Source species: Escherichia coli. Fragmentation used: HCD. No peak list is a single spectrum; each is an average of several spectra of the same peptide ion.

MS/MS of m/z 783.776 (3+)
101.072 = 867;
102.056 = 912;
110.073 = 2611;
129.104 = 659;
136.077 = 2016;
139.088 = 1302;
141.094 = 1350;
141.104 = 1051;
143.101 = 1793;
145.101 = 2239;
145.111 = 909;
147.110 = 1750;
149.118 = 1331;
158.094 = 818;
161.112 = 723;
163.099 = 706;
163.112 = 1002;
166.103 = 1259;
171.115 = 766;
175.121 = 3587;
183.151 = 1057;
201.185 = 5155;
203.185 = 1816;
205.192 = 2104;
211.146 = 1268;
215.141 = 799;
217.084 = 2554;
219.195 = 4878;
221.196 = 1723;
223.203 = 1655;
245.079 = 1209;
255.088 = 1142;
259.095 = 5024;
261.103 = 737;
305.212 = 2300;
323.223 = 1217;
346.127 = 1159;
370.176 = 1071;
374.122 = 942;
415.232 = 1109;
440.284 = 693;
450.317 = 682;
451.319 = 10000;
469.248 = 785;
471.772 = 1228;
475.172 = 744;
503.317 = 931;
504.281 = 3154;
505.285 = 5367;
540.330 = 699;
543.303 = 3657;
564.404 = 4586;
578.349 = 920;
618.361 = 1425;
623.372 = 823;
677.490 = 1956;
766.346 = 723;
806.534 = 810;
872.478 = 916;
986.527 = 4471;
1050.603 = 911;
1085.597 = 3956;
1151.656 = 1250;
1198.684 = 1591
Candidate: [iTRAQ8plex]-PTNPTGNVITDEELLK[iTRAQ8plex]
Est. probability: 99%
Modified residues: an iTRAQ 8-plex tag on the N-terminus and an iTRAQ 8-plex tag on K16 | Calculated monoisotopic mass: 2348.3049 Da | Source protein: Valine--pyruvate aminotransferase (avtA, P09053) | Location: 188-203 | Species: Escherichia coli | Order not shown by the fragments: P1-T2, N3-G6, D11-E12
Matched peaks:
y1 451.32
y2 564.40
y3 677.49
y4 806.53
y6 1050.60
y7 1151.66
b2 503.32
b6 872.48
b7 986.53
b8 1085.60
b9 1198.68
internal TDE 346.13
internal NPTG 370.18
internal DEE 374.12
internal PTGNV 469.25
internal TDEE 475.17
imm. E 102.06
cleaved tag 305.21